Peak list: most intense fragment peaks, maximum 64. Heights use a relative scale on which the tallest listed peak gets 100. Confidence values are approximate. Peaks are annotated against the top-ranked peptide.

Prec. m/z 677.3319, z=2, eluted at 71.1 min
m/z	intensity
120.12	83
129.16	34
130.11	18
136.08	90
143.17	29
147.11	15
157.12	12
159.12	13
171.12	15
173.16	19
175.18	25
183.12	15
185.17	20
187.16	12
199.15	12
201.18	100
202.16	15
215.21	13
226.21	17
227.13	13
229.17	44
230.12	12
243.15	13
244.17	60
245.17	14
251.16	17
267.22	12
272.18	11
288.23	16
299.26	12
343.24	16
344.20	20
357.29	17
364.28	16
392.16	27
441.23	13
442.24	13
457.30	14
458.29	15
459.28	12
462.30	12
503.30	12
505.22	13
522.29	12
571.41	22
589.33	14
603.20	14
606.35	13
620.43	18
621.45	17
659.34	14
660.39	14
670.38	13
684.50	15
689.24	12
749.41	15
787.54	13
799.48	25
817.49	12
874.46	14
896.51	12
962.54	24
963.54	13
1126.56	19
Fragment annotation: y1-H2O 129.16, Imm-Y 136.08, y1 147.11, a2 201.18, y2-H2O 226.21, b2 229.17, y2 244.17, y3 343.24, b3 392.16, y4-NH3 441.23, y4 458.29, y5 571.41, b5 670.38, y6 684.50, y7 799.48, b7 896.51, y8 962.54, y8 isotope 963.54
Candidate: (+42.01)-ADYYDILDVPK
P(correct): 99%
Other contenders: none in contention
Mods: acetylation on the N-terminus
Monoisotopic mass: 1352.6500 Da
Precursor error: -0.6 ppm
Matched intensity: 42%
Protein: J domain-containing protein (A0A913YBI2)
Protein's organism: Exaiptasia diaphana
Observed mass: 1352.649 Da
Residues whose order the peaks leave open: A1-D2

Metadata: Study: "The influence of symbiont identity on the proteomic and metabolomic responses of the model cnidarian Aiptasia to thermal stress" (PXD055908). The analysed material came from Exaiptasia diaphana. Sample details: material: host tissue fraction (symbionts removed). The digestion used trypsin. The instrument in this experiment was Orbitrap Fusion Lumos; ions were fragmented by HCD. The fragment scans are low resolution (about ±0.5 m/z).